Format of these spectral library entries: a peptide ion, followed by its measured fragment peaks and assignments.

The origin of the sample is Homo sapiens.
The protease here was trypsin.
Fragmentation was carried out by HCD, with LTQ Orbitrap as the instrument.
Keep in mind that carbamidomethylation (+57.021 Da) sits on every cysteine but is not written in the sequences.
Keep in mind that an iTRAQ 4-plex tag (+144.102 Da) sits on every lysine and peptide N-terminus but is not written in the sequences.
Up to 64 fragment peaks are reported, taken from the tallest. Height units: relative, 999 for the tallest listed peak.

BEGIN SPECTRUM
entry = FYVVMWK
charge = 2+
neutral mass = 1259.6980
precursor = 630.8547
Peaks
101.088 [200]  103.054 [299]  110.071 [403]  119.049 [37]
120.081 [486](immonium F)  122.071 [44]  129.102 [38]  130.065 [222]
132.081 [226]  136.076 [193](immonium Y)  141.102 [45]  142.064 [57]
145.109 [443](cleaved tag)  155.081 [40]  158.092 [45]  159.092 [95](immonium W)
163.119 [195]  167.093 [224]  170.060 [40]  173.532 [41]
175.119 [55]  178.133 [36]  209.103 [59]  212.103 [52]
213.087 [43]  228.182 [44]  235.144 [45]  246.193 [118]
251.150 [47]  274.188 [41](y1-NH3)  280.178 [65]  283.143 [71]
291.214 [999](y1)  292.177 [73](b1)  301.198 [59]  348.237 [104]
351.722 [135]  387.242 [62]  388.230 [36]  388.268 [125]
390.285 [38]  392.261 [55]  402.247 [104]  404.299 [104]
420.260 [54]  428.272 [111]  430.241 [123]  451.248 [42]
455.240 [121](b2)  460.265 [81](y2-NH3)  477.293 [687](y2)  485.297 [51]
499.310 [60]  501.279 [54]  503.295 [56]  526.313 [147](a3)
554.308 [219](b3)  574.329 [74]  608.334 [431](y3)  653.378 [108](b4)
662.324 [39]  707.403 [299](y4)  711.391 [36]  806.469 [95](y5)
END SPECTRUM
Confidence in the match: 0.99

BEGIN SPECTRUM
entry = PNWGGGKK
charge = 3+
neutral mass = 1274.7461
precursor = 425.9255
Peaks
103.054 [48]  122.060 [67]  130.065 [125]  132.081 [87]
145.107 [50]  145.113 [137]  159.092 [77](immonium W)  163.119 [91]
167.081 [115]  167.093 [60]  169.076 [40]  175.119 [75]
195.163 [119]  209.161 [86]  212.103 [62]  228.186 [62]
274.188 [99](y1-NH3)  274.214 [88]  288.194 [60]  291.217 [412](y1)
302.191 [66]  315.733 [67]  328.212 [41](a2)  329.731 [179]
339.234 [74](y4^2)  356.208 [54](b2)  365.250 [52]  367.745 [269](y5^2)
373.762 [47]  402.246 [40]  420.252 [118](parent-NH3^3)  421.213 [40]
421.262 [143]  422.258 [260]  429.279 [68]  444.272 [39](GGGK internal)
452.272 [96](y6-NH3^2)  460.784 [485](y6^2)  462.283 [61]  465.774 [58]
493.282 [46](b7^2)  502.284 [173]  509.292 [91](y7-NH3^2)  514.289 [73](a3)
517.805 [256](y7^2)  523.289 [67]  532.306 [38]  533.290 [164]
557.325 [62]  557.819 [124]  561.299 [78]  563.417 [41](y2)
565.833 [46]  566.332 [999]  567.848 [71]  590.377 [107]
620.439 [57](y3)  621.354 [110]  677.459 [138](y4)  734.481 [383](y5)
776.457 [50]  859.457 [39]  920.563 [60](y6)  987.550 [57]
END SPECTRUM
Confidence in the match: 0.90